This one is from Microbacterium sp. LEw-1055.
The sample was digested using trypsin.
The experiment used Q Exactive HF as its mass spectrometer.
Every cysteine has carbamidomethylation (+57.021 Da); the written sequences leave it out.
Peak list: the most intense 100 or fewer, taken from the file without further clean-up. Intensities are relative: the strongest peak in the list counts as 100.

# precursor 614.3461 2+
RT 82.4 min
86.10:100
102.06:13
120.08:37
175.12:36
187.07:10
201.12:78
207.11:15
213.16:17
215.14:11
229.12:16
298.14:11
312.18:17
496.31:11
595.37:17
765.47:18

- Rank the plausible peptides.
  DLSFGIVALHR
How sure: secure

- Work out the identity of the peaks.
  175.12 (y1), 312.18 (y2), 496.31 (y4), 595.37 (y5), 765.47 (y7), 229.12 (b2), 298.14 (b3-H2O), 201.12 (a2), 86.10 (imm(L/I)), 120.08 (imm(F))

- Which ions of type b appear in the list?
  b2.

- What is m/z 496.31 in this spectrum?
  m/z 496.31 is identified as y4, representing the last 4 residues (ALHR), charge 1+.

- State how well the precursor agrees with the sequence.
  The expected m/z is 614.3459, making the error +0.4 ppm.

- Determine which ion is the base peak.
  What appears at m/z 86.10 is imm(L/I), namely the immonium ion of leucine or isoleucine.